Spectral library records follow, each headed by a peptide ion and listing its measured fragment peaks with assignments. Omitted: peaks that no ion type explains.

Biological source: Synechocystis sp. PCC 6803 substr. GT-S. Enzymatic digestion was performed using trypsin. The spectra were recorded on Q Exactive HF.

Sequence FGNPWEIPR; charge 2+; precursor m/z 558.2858
86.097 : 500 <imm(L/I)>
87.056 : 410 <imm(N)>
120.081 : 999 <imm(F)>
157.108 : 24 <y1-H2O>
159.092 : 77 <imm(W)>
175.119 : 215 <y1>
177.102 : 30 <a2>
205.097 : 254 <b2>
255.144 : 25 <y2-NH3>
256.145 : 76 <internal PW-CO>
272.171 : 252 <y2>
284.139 : 32 <internal PW>
319.138 : 270 <b3>
385.253 : 187 <y3>
399.167 : 30 <b4-NH3>
399.219 : 685 <y6++>
413.181 : 34 <internal PWE>
456.240 : 36 <y7++>
514.299 : 297 <y4>
549.767 : 40 <precursor-NH3++>
700.375 : 293 <y5>
797.429 : 860 <y6>
911.470 : 27 <y7>
968.499 : 139 <y8>
Confidence: near certain, 99%

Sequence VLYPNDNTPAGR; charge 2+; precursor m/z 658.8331
136.076 : 582 <imm(Y)>
175.119 : 57 <y1>
185.165 : 319 <a2>
212.102 : 67 <internal PN>
213.160 : 627 <b2>
226.118 : 51 <internal PAG>
232.138 : 18 <y2>
233.128 : 21 <internal YP-CO>
261.122 : 19 <internal YP>
376.222 : 72 <b3>
400.231 : 160 <y4>
462.715 : 61 <y9-NH3++>
471.225 : 969 <y9++>
501.276 : 29 <y5>
542.216 : 20 <internal PNDNT>
543.747 : 13 <y10-H2O++>
544.247 : 51 <y10-NH3++>
552.756 : 585 <y10++>
615.323 : 82 <y6>
844.394 : 108 <y8>
924.411 : 17 <y9-NH3>
941.443 : 999 <y9>
1104.506 : 150 <y10>
Confidence: near certain, 99%

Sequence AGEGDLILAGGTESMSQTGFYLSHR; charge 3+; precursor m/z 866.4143
187.071 : 122 <internal GE>
227.174 : 70 <internal LI>
244.092 : 97 <internal GEG>
258.108 : 81 <b3>
286.139 : 101 <internal GDL>
312.179 : 134 <y2>
315.131 : 71 <b4>
359.121 : 103 <internal GEGD>
399.210 : 391 <y3>
412.144 : 216 <b5-H2O>
430.157 : 248 <b5>
512.296 : 202 <y4>
515.246 : 156 <a6>
525.231 : 241 <b6-H2O>
543.240 : 354 <b6>
598.289 : 68 <y10++>
628.332 : 190 <a7>
638.316 : 146 <b7-H2O>
656.324 : 342 <b7>
675.356 : 257 <y5>
707.335 : 98 <y12++>
751.396 : 76 <b8-H2O>
769.414 : 127 <b8>
822.431 : 145 <y6>
840.450 : 91 <b9>
850.890 : 123 <y15++>
851.388 : 154 <y15++ isotope>
905.919 : 105 <y17-H2O++>
914.918 : 728 <y17++>
962.464 : 103 <y18-H2O++>
962.953 : 133 <y18-NH3++>
971.460 : 999 <y18++>
980.495 : 365 <y8>
1028.004 : 360 <y19++>
1028.504 : 496 <y19++ isotope>
1084.552 : 159 <y20++>
1108.557 : 160 <y9>
1170.571 : 127 <y22++>
1178.574 : 62 <y10-NH3>
1195.585 : 430 <y10>
1326.623 : 135 <y11>
1413.654 : 206 <y12>
1542.700 : 68 <y13>
1757.781 : 63 <y16>
Confidence: near certain, 99%

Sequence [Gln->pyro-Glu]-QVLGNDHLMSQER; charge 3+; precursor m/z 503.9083
110.072 : 540 <imm(H)>
175.119 : 347 <y1>
183.113 : 340 <a2>
365.170 : 248 <b7-H2O++>
373.681 : 221 <y6-NH3++>
421.709 : 50 <b8-H2O++>
450.721 : 114 <y7++>
495.253 : 129 <b5>
497.905 : 425 <precursor-H2O+++>
519.252 : 430 <y4>
585.254 : 675 <y10-NH3++>
592.270 : 53 <b6-H2O>
593.764 : 87 <y10++>
641.795 : 608 <y11-NH3++>
650.282 : 999 <y5>
746.360 : 155 <y6-NH3>
763.375 : 606 <y6>
Confidence: near certain, 99%

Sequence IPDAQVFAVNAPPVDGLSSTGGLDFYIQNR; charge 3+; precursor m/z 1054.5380
289.160 : 189 <y2>
294.182 : 124 <internal PPV>
409.207 : 237 <internal PPVD>
412.182 : 92 <internal PDAQ>
417.221 : 305 <y3>
466.230 : 264 <internal PPVDG>
511.252 : 121 <internal PDAQV>
525.269 : 48 <b5>
530.307 : 238 <y4>
579.313 : 123 <internal PPVDGL>
624.335 : 125 <b6>
658.315 : 58 <internal PDAQVF>
693.370 : 225 <y5>
729.358 : 45 <y13++>
771.401 : 111 <b7>
840.429 : 286 <y6>
842.443 : 236 <b8>
941.508 : 221 <b9>
955.461 : 307 <y7>
1009.512 : 58 <y19-H2O++>
1010.003 : 122 <y19-NH3++>
1018.510 : 500 <y19++>
1038.508 : 52 <b10-NH3>
1068.544 : 143 <y8>
1109.568 : 143 <b11-NH3>
1125.557 : 205 <y9>
1126.588 : 999 <b11>
1160.562 : 43 <y22++>
1182.589 : 468 <y10>
1283.639 : 322 <y11>
1370.661 : 269 <y12>
1457.701 : 382 <y13>
1627.805 : 51 <y15>
Confidence: near certain, 99%